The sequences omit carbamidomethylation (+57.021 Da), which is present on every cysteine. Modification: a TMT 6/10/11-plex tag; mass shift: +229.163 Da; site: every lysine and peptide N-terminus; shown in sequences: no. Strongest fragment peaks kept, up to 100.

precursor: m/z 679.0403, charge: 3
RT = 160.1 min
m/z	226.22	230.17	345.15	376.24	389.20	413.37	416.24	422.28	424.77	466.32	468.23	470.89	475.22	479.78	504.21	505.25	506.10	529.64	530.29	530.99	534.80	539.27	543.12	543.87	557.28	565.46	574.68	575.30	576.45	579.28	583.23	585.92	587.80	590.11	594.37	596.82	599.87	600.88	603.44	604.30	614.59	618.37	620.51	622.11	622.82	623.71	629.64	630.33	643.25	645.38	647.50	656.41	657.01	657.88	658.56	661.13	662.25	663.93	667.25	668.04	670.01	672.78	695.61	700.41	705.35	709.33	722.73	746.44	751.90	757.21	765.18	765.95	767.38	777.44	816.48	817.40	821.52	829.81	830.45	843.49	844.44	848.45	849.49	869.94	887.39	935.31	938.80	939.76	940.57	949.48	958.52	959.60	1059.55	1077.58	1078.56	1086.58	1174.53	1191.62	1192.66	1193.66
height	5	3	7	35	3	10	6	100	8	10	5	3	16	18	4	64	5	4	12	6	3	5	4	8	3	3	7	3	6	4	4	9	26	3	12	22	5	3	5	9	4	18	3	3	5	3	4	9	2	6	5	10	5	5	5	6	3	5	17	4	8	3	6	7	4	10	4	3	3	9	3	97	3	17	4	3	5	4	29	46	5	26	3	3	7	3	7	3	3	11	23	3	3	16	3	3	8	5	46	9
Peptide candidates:
  TADLFATQDPQIEK: secure, 99%
Mass error: -2.4 ppm
Explained intensity: 68%
Observed mass: 2034.099 Da
Order taken from the database: T1-L4
Assigned peaks:
376.24 → y1
505.25 → y2
618.37 → y3
746.44 → y4
843.49 → y5
422.28 → y5²⁺
958.52 → y6
479.78 → y6²⁺
1086.58 → y7
543.87 → y7²⁺
594.37 → y8²⁺
630.33 → b4
777.44 → b5
848.45 → b6
949.48 → b7
475.22 → b7²⁺
1077.58 → b8
1192.66 → b9
596.82 → b9²⁺
709.33 → b11²⁺
765.95 → b12²⁺
466.32 → b7-H2O²⁺
1059.55 → b8-H2O
530.29 → b8-H2O²⁺
1174.53 → b9-H2O
587.80 → b9-H2O²⁺
830.45 → b6-H2O or b13²⁺
506.10 → y2+i
844.44 → y5+i
849.49 → b6+i
959.60 → y6+i
1078.56 → b8+i
1193.66 → b9+i

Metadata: Sample from Rattus norvegicus. Experimental condition: strain: Han Wistar (RjHan:WI); time: 12 weeks on diet; diet: CDAA and CSAA animals mixed in one TMT plex. Protease used: trypsin. The mass spectrometer used was Orbitrap Fusion Lumos, with CID as the fragmentation method. The fragment scans are low resolution (about ±0.5 m/z).